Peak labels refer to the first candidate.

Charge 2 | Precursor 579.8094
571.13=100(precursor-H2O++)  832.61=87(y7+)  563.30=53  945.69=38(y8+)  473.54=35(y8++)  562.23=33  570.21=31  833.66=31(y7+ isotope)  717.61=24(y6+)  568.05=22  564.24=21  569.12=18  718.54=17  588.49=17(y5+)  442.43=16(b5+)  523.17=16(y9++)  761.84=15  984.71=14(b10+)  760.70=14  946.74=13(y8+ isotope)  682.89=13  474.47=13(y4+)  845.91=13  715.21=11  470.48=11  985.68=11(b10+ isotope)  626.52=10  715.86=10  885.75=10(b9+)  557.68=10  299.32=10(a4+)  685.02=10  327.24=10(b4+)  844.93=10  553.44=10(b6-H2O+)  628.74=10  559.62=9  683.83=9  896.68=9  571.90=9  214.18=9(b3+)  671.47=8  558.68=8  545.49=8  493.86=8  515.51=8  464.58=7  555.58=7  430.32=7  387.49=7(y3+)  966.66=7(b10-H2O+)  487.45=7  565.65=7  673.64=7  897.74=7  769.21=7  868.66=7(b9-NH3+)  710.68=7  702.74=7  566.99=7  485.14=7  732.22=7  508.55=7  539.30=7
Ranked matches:
1. GGVIDENSLVR 0.99
Theoretical neutral mass: 1157.6041 Da
Bond coverage: 9 of 10
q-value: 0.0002
Neutral mass: 1157.604 Da

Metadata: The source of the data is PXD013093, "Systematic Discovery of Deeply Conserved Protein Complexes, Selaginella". The biological material was derived from Selaginella moellendorffii. Native extract in Tris/NaCl/NP40 buffer; SEC or triple-column ion exchange (PolyWax, PolyWax, PolyCAT) HPLC fractionation; SP3 or ultrafiltration buffer exchange, reduction/alkylation, trypsin digest, C18 desalting; 75 min data-dependent LC-MS/MS on Orbitrap Fusion/Lumos. Conditions of this sample: run type: fraction series; material: green tissue; extract: native protein extract, size exclusion chromatography; fraction: SEC fraction 06. The peptides result from digestion with trypsin. Note that the instrument was Orbitrap Fusion Lumos. Expect fragment mass errors of up to 0.5 m/z.